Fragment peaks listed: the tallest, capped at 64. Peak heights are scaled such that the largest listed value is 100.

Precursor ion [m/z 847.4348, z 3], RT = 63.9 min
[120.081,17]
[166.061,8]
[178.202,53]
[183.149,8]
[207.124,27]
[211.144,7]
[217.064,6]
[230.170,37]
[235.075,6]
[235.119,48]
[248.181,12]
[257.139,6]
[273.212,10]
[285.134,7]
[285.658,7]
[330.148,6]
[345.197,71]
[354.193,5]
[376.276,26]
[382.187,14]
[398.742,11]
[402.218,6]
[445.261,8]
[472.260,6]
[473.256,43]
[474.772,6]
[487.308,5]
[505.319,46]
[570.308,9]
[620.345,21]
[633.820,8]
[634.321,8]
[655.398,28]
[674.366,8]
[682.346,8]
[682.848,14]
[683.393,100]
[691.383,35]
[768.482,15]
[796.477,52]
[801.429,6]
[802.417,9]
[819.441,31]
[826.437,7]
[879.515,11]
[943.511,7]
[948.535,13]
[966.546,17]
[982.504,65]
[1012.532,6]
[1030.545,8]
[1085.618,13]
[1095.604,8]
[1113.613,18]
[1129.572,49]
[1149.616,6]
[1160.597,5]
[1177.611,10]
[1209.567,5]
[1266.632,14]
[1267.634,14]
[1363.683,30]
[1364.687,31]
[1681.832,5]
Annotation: 376.276 [y1 +K[+229.1629]]; 505.319 [y2 +E]; 620.345 [y3 +D]; 691.383 [y4 +A]; 819.441 [y5 +Q]; 982.504 [y6 +Y]; 1129.572 [y7 +F]; 1266.632 [y8 +H]; 633.820 [y8^2]; 1363.683 [y9 +P]; 682.346 [y9^2]; 345.197 [b1 +[+229.1629]-N[+0.9840]]; 402.218 [b2 +G]; 473.256 [b3 +A]; 570.308 [b4 +P]; 683.393 [b5 +I]; 796.477 [b6 +I]; 943.511 [b7 +M[+15.9949]]; 1030.545 [b8 +S]; 1177.611 [b9 +F]; 487.308 [y2-H2O]; 801.429 [y5-H2O]; 802.417 [y5-NH3]; 879.515 [b7-CH4SO]; 966.546 [b8-CH4SO]; 1012.532 [b8-H2O]; 1113.613 [b9-CH4SO]; 445.261 [a3]; 655.398 [a5]; 768.482 [a6]; 1149.616 [a9]; 183.149 [internal-PI-CO]; 207.124 [internal-PH-CO]; 211.144 [internal-PI]; 217.064 [internal-M[+15.9949]S-H2O]; 235.075 [internal-M[+15.9949]S]; 235.119 [internal-PH]; 257.139 [internal-HF-CO]; 285.134 [internal-HF]; 382.187 [internal-FPH]; 120.081 [Imm-F]; 230.170 [tag ion]; 634.321 [y8^2 iso1]; 1267.634 [y8 iso1]; 1364.687 [y9 iso1]
Sequence: [+229.1629]-N[+0.9840]GAPIIM[+15.9949]SFPHFYQADEK[+229.1629]
Certainty: almost certain
Mods: a TMT 6/10/11-plex tag on the N-terminus, deamidation on N1, oxidation on M7 and a TMT 6/10/11-plex tag on K18; Chemical formula: C111[13C]8H176N24[15N]2O33S; Matched intensity: 83%; Protein's organism: Mus musculus

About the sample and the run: Source species: Mus musculus. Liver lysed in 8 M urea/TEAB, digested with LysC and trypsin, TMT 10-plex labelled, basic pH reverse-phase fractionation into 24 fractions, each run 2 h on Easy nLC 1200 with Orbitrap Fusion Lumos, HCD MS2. Recorded for this sample: run type: fraction series; material: liver; genotype: Hlcs floxed; time: 24 h fasted; tmt mix: eGFP-injected control and iCre-injected Hlcs liver knockout; fraction: 5. Protease used: trypsin. The instrument in this experiment was Orbitrap Fusion Lumos; ions were fragmented by HCD.